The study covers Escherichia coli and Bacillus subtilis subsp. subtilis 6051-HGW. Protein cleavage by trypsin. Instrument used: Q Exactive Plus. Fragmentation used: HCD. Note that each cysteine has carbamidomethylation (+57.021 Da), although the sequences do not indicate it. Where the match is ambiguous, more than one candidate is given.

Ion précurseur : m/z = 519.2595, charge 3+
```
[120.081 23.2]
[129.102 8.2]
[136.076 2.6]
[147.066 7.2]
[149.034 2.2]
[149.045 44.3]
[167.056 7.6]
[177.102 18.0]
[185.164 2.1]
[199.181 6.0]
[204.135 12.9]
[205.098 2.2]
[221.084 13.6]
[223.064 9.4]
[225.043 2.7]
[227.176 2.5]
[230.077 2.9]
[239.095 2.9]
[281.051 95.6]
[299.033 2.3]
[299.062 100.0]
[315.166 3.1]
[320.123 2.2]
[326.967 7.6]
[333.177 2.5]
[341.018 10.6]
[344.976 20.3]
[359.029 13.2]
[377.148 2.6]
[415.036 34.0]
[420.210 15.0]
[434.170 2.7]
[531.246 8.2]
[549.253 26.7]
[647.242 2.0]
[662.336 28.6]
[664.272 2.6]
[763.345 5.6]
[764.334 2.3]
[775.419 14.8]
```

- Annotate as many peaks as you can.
  204.135  y2
333.177  y3
420.210  y4
549.253  y5
662.336  y6
775.419  y7
205.098  b2
320.123  b3
434.170  b4
129.102  y1-H2O
315.166  y3-H2O
531.246  y5-H2O
664.272  b6-H2O
763.345  b7-H2O
764.334  b7-NH3
177.102  a2
377.148  int(FDN)
120.081  Imm-F

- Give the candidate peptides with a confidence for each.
  GFDNFTVLLESEGK 0.99

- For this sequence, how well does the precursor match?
  Compared with the calculated m/z (519.2595), the error amounts to +0.1 ppm.

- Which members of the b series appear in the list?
  b2, b3 and b4.